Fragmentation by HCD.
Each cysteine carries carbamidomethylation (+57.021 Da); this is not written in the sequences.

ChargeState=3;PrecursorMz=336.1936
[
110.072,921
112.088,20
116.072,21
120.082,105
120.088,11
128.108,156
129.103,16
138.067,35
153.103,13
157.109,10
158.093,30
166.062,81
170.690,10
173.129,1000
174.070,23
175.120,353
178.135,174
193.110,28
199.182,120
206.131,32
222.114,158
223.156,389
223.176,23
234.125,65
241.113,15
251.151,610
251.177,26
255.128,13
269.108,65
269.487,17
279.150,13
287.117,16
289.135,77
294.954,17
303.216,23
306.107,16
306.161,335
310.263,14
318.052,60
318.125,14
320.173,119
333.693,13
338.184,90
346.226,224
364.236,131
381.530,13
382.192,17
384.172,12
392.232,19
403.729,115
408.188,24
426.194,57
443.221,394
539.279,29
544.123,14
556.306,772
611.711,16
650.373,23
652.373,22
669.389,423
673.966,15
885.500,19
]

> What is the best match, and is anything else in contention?
1. SIHLIHMR (0.99)

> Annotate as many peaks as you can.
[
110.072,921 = imm H
112.088,20 = imm R-NH3
116.072,21 = ?
120.082,105 = ?
120.088,11 = ?
128.108,156 = ?
129.103,16 = ?
138.067,35 = ?
153.103,13 = ?
157.109,10 = y1-H2O+
158.093,30 = y1-NH3+
166.062,81 = ?
170.690,10 = ?
173.129,1000 = a2+
174.070,23 = ?
175.120,353 = y1+
178.135,174 = ?
193.110,28 = ?
199.182,120 = ?
206.131,32 = ?
222.114,158 = y3++
223.156,389 = int(IH-CO)
223.176,23 = ?
234.125,65 = ?
241.113,15 = int(HM-CO)
251.151,610 = int(IH)
251.177,26 = ?
255.128,13 = ?
269.108,65 = int(HM)
269.487,17 = y6+++
279.150,13 = ?
287.117,16 = ?
289.135,77 = y2-NH3+
294.954,17 = ?
303.216,23 = ?
306.107,16 = ?
306.161,335 = y2+
310.263,14 = ?
318.052,60 = ?
318.125,14 = ?
320.173,119 = b3-H2O+
333.693,13 = ?
338.184,90 = b3+
346.226,224 = ?
364.236,131 = int(IHL)
381.530,13 = ?
382.192,17 = int(IHM)
384.172,12 = ?
392.232,19 = ?
403.729,115 = y6++
408.188,24 = ?
426.194,57 = y3-NH3+
443.221,394 = y3+
539.279,29 = y4-NH3+
544.123,14 = ?
556.306,772 = y4+
611.711,16 = ?
650.373,23 = ?
652.373,22 = ?
669.389,423 = y5+
673.966,15 = ?
885.500,19 = ?
]